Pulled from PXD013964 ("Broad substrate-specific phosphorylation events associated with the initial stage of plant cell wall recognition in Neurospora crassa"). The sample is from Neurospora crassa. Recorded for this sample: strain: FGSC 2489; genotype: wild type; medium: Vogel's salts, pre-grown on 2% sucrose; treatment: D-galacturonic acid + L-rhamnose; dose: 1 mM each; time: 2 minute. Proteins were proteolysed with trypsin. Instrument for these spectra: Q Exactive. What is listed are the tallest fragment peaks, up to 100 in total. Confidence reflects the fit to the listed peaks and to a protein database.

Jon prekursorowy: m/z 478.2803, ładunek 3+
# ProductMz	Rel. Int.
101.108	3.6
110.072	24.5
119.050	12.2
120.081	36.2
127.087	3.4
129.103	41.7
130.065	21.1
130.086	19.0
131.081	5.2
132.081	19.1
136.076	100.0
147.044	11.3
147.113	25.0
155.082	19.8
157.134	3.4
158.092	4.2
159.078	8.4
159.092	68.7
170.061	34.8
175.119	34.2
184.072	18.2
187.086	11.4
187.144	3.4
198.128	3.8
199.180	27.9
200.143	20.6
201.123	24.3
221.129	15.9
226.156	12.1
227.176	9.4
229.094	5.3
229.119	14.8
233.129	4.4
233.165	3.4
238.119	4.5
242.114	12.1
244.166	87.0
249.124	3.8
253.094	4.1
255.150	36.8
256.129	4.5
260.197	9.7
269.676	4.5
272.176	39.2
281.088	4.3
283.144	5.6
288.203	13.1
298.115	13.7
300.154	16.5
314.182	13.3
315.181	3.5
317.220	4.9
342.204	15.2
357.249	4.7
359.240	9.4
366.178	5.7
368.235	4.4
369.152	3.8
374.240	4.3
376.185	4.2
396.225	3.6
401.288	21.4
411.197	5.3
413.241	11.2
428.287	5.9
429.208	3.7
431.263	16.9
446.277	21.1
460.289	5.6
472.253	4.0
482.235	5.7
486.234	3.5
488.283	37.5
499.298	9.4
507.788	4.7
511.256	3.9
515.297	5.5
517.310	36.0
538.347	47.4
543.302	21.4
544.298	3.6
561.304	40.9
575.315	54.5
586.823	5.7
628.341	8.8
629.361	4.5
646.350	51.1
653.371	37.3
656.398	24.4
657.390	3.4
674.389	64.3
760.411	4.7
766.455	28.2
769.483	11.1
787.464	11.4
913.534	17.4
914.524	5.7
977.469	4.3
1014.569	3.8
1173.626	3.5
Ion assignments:
| m/z | ion |
|---|---|
| 147.113 | y1 +K |
| 260.197 | y2 +L |
| 317.220 | y3 +G |
| 374.240 | y4 +G |
| 431.263 | y5 +G |
| 488.283 | y6 +G |
| 575.315 | y7 +S |
| 646.350 | y8 +A |
| 446.277 | b4 |
| 561.304 | b5 +D |
| 674.389 | b6 +L |
| 787.464 | b7 +I |
| 1173.626 | b13 |
| 129.103 | y1-H2O |
| 130.086 | y1-NH3 |
| 628.341 | y8-H2O |
| 315.181 | b3-H2O |
| 158.092 | b3-H2O++ |
| 101.108 | a1 |
| 229.094 | int GGGG |
| 342.204 | int LDL |
| 376.185 | int FLD |
| 413.241 | int DLIA |
| 120.081 | imm. F |
Likeliest peptide: KGFLDLIASGGGGLK
Estimated confidence: probable
Also possible: none
Modifications: none
Monoisotopic mass: 1431.8086 Da
Precursor mass error: +7.3 ppm
Intensity explained: 30%
Bonds covered: 11 of 14
Protein's organism: Neurospora crassa
Precursor neutral mass: 1431.819 Da